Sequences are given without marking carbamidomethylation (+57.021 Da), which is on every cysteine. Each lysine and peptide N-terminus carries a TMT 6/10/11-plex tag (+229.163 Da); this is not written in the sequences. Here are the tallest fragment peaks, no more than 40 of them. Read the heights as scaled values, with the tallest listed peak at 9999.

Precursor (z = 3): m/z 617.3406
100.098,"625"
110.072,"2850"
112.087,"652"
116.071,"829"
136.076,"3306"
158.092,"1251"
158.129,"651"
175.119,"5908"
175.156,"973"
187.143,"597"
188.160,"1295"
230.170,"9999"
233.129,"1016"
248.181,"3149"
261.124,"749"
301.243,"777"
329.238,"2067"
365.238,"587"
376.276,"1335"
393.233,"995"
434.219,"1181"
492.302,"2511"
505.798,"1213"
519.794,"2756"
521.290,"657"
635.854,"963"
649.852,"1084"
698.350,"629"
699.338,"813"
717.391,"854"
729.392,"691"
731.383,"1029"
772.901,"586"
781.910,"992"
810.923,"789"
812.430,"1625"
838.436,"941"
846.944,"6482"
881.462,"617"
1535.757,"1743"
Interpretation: YQCKPYYTLR
Probability correct: 99%
Modified residues: only the fixed ones; Formula: C80[13C]8H134N18[15N]2O21S; Explained intensity: 48%; Residues whose order the peaks leave open: C3-K4, P5-Y6
Labelled peaks: [(112.087, "immonium R-NH3"), (136.076, "immonium Y"), (158.092, "y1-NH3"), (175.119, "y1"), (230.170, "tag ion"), (365.238, "a1"), (393.233, "b1"), (519.794, "b4^2"), (521.290, "b2"), (649.852, "b6^2"), (698.350, "y5-NH3"), (729.392, "y9^2"), (731.383, "b7^2"), (772.901, "b8-H2O^2"), (781.910, "b8^2"), (812.430, "y6")]

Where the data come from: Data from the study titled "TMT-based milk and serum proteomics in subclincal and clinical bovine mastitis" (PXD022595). Sample origin: Bos taurus. Sample details: material: serum. Digestion: trypsin. What were the spectra measured on? Q Exactive.